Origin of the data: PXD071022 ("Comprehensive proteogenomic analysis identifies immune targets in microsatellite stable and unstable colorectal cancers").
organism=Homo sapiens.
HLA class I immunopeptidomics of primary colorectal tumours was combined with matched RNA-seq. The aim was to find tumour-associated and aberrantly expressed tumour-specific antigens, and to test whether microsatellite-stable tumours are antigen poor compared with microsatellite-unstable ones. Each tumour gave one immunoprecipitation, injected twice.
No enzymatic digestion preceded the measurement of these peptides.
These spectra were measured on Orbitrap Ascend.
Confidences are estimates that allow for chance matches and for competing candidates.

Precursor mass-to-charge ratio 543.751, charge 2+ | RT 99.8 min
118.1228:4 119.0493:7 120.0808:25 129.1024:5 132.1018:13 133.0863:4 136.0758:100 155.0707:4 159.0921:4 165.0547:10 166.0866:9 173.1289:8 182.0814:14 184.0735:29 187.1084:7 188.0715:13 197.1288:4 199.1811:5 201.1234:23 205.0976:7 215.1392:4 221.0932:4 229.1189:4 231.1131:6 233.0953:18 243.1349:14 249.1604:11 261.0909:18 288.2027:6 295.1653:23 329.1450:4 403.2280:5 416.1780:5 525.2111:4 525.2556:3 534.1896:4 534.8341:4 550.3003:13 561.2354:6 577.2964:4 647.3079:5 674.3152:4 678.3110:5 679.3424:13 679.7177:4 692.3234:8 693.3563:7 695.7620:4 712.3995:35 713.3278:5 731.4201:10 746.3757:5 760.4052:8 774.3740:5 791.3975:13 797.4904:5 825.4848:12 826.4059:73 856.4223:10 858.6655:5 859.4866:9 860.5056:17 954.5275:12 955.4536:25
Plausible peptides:
- MEFEFDRL	0.99
Modified residues: none | Theoretical neutral mass: 1085.4852 Da
Fragment matches:
  120.0808 F immonium
  132.1018 y1
  233.0953 a2
  261.0909 b2
  288.2027 y2
  403.2280 y3
  550.3003 y4
  679.3424 y5
  826.4059 y6
  955.4536 y7